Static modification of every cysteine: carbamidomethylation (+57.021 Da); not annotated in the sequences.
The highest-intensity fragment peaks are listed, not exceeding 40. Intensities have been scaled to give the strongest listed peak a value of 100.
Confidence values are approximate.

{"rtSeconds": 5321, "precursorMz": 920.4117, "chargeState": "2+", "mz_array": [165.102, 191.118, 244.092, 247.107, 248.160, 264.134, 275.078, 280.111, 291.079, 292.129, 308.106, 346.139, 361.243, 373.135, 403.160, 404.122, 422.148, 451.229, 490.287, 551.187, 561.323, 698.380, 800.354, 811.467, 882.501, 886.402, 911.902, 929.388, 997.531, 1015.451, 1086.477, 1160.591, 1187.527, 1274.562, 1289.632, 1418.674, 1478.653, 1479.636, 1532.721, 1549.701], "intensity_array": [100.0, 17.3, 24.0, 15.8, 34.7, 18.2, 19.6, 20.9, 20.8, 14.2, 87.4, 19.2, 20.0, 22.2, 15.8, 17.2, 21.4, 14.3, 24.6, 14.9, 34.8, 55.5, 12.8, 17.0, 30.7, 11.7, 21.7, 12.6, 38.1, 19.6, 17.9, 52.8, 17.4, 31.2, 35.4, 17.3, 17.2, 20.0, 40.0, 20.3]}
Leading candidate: FCNEEYDALHAELTK
Posterior probability: 99%
Mods: only the fixed ones
Calculated monoisotopic mass: 1838.8145 Da
Mass error: -3.1 ppm
Bonds covered: 12 of 14
Protein match: Peptide/opine/nickel uptake family ABC transporter, periplasmic substrate-binding protein (SPO2814, Q5LPN4)
Protein's organism: Ruegeria pomeroyi
Neutral mass: 1838.809 Da
Stretches of unproven order: F1-C2, T14-K15
Ions assigned: 248.16: y2 | 361.24: y3 | 490.29: y4 | 561.32: y5 | 698.38: y6 | 811.47: y7 | 882.50: y8 | 997.53: y9 | 1160.59: y10 | 1289.63: y11 | 1418.67: y12 | 1532.72: y13 | 308.11: b2 | 422.15: b3 | 551.19: b4 | 280.11: a2 | 911.90: parent-NH3^2 | 244.09: int NE | 275.08: int CN | 373.14: int NEE | 404.12: int CNE | 451.23: int LHAE
Probable co-eluting peptide: QYAGFSTAEESNAFYR (2+, m/z 920.91): 292.13: b2 | 886.40: y7 | 1015.45: y8 | 1086.48: y9 | 1187.53: y10 | 1274.56: y11 | 1478.65: y13

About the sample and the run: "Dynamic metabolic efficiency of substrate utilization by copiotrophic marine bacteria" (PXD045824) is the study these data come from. The study's record names Alteromonas macleodii and Ruegeria pomeroyi DSS-3. Conditions of this sample: strain: DSS-3; material: cells; medium: acetate. The peptides result from digestion with trypsin. Note that the instrument was Orbitrap Fusion.